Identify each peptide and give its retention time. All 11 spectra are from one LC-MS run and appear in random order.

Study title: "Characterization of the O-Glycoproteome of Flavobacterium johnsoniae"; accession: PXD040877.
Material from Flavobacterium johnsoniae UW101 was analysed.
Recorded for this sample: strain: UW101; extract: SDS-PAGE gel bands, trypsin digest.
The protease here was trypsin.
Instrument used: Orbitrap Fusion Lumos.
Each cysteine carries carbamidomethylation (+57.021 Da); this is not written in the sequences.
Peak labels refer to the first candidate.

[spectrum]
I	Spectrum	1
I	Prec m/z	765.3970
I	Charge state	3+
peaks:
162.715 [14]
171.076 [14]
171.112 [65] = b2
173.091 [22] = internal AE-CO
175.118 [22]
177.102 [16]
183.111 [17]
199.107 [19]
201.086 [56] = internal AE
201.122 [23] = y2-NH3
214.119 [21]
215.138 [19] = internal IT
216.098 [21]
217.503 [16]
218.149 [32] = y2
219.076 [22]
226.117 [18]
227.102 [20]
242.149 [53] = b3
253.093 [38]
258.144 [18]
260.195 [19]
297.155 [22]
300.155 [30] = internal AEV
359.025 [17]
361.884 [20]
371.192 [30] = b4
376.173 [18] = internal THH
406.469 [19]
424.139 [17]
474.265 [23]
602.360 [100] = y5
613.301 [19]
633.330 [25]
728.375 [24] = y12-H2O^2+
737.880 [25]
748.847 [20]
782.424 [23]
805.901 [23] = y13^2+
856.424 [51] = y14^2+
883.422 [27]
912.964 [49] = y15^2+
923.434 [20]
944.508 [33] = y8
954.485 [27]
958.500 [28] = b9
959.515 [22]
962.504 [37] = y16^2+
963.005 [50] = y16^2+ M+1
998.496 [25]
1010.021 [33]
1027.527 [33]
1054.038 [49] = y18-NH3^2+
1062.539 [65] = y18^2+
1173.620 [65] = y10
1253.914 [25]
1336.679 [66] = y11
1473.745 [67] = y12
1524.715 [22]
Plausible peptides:
1. GIAEVITHHYTQNIDLRDAK [almost certain, 99%]
tR = 34.0 min

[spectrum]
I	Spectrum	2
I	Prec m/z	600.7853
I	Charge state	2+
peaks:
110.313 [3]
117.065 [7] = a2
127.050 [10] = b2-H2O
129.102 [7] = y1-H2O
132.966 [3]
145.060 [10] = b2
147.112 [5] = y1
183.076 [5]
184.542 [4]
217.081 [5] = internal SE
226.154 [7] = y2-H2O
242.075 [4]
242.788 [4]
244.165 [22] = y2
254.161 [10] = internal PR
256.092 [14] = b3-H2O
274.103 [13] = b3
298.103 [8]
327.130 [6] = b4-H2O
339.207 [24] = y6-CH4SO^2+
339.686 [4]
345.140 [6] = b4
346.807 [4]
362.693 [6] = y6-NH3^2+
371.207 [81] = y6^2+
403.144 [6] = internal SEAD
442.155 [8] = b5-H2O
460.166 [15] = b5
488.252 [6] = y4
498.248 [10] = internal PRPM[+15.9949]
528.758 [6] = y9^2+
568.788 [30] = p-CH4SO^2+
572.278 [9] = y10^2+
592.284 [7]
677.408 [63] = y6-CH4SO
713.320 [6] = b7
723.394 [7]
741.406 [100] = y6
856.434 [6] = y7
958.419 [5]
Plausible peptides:
1. GSEADPRPM[+15.9949]PK [almost certain, 99%]
tR = 17.9 min

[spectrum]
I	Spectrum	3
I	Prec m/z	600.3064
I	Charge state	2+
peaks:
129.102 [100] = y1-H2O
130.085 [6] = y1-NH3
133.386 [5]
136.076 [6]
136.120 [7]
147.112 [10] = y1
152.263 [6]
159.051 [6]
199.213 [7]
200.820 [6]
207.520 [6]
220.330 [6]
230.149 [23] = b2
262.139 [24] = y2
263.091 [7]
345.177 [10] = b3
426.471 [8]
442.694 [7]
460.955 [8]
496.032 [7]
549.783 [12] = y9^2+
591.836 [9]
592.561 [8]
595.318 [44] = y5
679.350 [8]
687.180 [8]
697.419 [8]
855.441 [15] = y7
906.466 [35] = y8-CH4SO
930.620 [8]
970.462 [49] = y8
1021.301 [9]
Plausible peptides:
1. TKDIM[+15.9949]PHVDK [almost certain, 99%]
tR = 19.2 min

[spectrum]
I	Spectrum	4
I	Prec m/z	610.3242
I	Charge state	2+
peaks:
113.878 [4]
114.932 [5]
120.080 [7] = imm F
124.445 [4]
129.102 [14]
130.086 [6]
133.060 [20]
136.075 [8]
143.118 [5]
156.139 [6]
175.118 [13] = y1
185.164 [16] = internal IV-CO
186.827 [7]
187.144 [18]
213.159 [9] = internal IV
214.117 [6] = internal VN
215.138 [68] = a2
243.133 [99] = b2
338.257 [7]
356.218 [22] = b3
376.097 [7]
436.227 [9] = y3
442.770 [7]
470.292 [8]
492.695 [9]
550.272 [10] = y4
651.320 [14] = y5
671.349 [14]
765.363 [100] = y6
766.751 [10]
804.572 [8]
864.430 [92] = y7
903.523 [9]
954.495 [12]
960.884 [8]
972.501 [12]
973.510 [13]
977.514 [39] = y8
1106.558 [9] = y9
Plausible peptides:
1. LEIVNTNFNR [almost certain, 99%]
tR = 35.3 min

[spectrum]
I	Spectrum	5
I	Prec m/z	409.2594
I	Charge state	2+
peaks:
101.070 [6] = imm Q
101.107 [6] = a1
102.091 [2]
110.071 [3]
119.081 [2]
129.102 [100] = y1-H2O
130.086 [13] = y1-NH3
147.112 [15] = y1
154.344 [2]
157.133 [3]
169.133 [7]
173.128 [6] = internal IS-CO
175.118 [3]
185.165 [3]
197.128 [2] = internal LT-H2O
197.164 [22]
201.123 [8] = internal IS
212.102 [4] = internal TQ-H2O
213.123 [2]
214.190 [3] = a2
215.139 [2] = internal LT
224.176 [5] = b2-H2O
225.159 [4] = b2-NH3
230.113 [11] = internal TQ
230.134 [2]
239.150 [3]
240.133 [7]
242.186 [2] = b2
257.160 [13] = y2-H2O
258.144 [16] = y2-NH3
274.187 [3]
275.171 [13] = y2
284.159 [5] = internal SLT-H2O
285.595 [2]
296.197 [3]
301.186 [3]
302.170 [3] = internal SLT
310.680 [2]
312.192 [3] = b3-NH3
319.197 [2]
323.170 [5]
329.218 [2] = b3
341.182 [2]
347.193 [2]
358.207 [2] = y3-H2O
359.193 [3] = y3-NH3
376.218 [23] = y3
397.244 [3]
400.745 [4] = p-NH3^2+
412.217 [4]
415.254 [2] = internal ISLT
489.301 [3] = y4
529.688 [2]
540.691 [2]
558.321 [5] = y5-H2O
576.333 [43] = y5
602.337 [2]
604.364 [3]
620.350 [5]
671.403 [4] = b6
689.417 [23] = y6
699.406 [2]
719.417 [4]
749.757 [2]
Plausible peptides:
1. KISLTQK [almost certain, 99%]
tR = 21.1 min

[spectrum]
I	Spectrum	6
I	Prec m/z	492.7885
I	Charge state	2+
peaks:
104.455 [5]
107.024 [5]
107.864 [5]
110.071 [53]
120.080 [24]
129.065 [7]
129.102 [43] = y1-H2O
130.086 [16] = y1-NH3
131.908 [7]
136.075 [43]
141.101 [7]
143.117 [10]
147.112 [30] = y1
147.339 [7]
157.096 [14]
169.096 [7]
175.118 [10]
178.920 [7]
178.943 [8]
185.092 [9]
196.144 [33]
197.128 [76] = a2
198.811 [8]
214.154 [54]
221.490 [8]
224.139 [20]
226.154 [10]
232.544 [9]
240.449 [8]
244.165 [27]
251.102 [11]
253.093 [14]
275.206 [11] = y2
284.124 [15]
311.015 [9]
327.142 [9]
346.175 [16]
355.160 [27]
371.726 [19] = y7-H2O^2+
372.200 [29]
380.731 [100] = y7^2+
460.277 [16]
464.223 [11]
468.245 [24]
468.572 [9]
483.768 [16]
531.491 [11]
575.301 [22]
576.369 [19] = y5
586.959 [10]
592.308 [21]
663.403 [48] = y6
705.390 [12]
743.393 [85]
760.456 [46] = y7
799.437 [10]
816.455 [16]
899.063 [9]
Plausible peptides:
1. [-17.0265]-QIPSTSIKK [almost certain, 99%]
tR = 27.8 min

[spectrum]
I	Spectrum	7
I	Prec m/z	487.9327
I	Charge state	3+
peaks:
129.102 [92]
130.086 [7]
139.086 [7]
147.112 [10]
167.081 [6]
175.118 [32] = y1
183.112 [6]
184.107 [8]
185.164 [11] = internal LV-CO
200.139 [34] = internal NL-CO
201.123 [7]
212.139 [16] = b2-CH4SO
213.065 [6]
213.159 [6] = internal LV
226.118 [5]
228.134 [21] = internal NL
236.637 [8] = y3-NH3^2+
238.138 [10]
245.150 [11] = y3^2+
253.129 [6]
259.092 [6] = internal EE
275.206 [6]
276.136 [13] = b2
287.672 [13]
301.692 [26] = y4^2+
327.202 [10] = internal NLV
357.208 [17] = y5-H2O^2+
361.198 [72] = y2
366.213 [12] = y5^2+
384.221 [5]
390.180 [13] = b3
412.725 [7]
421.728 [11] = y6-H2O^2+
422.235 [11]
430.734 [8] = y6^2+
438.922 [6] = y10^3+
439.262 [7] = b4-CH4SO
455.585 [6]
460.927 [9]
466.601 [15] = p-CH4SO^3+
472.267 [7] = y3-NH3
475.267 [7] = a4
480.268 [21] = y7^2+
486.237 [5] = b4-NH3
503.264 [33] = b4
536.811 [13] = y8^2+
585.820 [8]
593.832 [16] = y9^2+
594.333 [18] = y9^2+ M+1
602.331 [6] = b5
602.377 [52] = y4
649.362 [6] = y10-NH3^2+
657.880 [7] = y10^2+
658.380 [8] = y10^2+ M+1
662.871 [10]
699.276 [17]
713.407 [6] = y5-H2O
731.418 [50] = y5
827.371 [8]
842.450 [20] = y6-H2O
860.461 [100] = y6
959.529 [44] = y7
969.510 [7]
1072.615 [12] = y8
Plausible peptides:
1. M[+15.9949]KNLVEELKWR [almost certain, 99%]
tR = 31.6 min

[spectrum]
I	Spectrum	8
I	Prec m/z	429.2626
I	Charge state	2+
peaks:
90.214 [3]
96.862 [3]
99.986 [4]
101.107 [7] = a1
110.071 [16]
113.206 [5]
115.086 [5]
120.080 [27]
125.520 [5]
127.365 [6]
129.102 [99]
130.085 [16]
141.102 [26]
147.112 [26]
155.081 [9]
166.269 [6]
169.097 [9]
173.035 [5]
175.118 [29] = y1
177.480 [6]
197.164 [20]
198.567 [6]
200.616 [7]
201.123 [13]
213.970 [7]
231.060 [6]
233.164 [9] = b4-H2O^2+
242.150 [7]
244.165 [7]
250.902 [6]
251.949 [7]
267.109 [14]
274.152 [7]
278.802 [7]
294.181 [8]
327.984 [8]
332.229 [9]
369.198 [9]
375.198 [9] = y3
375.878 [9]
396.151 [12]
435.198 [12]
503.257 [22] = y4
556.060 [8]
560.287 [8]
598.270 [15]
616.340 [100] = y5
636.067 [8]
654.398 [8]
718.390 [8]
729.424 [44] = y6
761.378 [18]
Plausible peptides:
1. KILQAER [almost certain, 99%]
tR = 20.5 min

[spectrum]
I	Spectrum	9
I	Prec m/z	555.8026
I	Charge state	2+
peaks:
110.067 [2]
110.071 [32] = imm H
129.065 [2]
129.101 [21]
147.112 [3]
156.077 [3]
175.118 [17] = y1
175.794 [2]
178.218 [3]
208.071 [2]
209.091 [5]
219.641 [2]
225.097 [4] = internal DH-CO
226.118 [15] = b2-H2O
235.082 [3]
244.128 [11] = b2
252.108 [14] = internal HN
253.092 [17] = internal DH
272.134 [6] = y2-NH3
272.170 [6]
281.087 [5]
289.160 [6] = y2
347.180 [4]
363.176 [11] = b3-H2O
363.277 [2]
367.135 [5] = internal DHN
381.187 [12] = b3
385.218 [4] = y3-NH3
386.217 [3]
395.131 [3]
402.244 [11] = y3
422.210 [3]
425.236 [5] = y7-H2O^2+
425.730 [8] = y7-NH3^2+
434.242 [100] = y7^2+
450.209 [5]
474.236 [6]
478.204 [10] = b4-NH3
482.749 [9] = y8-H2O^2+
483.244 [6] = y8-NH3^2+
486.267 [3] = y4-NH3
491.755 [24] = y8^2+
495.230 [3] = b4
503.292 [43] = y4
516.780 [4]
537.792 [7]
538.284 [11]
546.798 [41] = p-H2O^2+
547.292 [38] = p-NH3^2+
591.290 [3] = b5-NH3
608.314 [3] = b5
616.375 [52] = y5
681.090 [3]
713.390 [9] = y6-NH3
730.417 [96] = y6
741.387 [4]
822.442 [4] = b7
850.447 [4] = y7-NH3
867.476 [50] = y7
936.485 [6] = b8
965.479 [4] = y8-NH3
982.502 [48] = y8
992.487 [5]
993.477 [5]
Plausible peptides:
1. KDHNLTLNR [almost certain, 99%]
tR = 20.4 min

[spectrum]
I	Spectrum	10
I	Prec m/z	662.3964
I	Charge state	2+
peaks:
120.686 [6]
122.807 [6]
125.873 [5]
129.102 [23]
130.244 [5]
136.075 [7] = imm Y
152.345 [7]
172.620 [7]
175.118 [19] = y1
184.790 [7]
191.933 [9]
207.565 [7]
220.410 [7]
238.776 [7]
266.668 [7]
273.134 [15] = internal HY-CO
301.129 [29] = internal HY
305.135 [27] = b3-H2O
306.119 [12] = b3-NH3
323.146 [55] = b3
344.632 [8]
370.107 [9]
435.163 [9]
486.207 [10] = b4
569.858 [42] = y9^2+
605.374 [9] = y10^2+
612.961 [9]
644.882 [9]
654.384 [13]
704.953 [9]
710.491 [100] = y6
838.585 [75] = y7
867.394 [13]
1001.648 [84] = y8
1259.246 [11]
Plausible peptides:
1. NAHYKPIVLLR [almost certain, 99%]
tR = 28.1 min

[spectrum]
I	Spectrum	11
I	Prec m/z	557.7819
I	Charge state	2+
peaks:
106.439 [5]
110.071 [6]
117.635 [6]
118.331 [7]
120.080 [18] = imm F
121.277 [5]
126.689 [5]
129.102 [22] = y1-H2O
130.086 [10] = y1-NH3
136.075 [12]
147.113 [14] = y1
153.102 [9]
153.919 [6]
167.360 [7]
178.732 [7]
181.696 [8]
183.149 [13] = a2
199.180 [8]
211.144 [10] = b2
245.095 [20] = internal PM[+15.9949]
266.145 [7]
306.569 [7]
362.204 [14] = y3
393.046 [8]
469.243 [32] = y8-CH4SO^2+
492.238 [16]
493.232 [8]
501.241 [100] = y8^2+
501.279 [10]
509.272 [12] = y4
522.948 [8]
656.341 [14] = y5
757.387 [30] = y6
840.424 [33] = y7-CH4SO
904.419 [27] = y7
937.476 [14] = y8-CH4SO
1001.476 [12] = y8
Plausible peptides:
1. LPM[+15.9949]TFFSQK [almost certain, 99%]
tR = 34.8 min